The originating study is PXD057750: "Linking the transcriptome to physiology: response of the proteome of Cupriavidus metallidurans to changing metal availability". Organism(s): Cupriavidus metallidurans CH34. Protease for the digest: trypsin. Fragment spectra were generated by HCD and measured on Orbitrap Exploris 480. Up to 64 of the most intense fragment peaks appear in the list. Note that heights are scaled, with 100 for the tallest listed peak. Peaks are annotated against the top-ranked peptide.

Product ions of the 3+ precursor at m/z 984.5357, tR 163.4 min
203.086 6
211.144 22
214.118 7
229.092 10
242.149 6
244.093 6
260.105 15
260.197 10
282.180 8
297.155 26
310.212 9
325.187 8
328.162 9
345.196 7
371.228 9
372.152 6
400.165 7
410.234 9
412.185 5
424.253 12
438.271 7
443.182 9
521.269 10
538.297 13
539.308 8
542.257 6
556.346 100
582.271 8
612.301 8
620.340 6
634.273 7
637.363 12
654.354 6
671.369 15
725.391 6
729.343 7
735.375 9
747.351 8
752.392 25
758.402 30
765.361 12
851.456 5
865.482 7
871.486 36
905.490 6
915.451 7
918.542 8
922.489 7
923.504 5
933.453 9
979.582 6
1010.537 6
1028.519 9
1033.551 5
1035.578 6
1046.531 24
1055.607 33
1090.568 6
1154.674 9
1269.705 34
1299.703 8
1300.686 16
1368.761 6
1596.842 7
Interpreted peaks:
mz,ion
260.197,y2 +IK
556.346,y5 +PAQ
671.369,y6 +D
758.402,y7 +S
871.486,y8 +I
1055.607,y10 +AI
1154.674,y11 +V
1269.705,y12 +D
1368.761,y13 +V
1596.842,y15 +NN
203.086,b2 +MA
260.105,b3 +G
765.361,b8
933.453,b10 +PA
1046.531,b11 +I
371.228,y3-NH3
654.354,y6-NH3
747.351,b8-H2O
915.451,b10-H2O
1028.519,b11-H2O
211.144,internal IP
214.118,internal VN
229.092,internal NN
242.149,internal QI
282.180,internal PAI
297.155,internal PAQ
310.212,internal PLV
328.162,internal VNN
412.185,internal DPAQ
424.253,internal PLVN
538.297,internal PLVNN
637.363,internal PLVNNV
Ranked matches:
1) MAGLSFSAPAIPLVNNVDVAIISDPAQIK: 99%
PTMs: none
Monoisotopic mass: 2950.5838 Da
Error: +0.5 ppm
Share of listed intensity explained: 68%
Bonds covered: 15 of 28
Source protein: Malonyl CoA-acyl carrier protein transacylase (fabD, Q1LKM0)
Location: 216-244
Organism: Cupriavidus metallidurans
Neutral mass: 2950.585 Da
Residues the ladder does not order: M1-A2, L4-A8, P9-A10, P12-V14, A20-I21, P25-Q27, I28-K29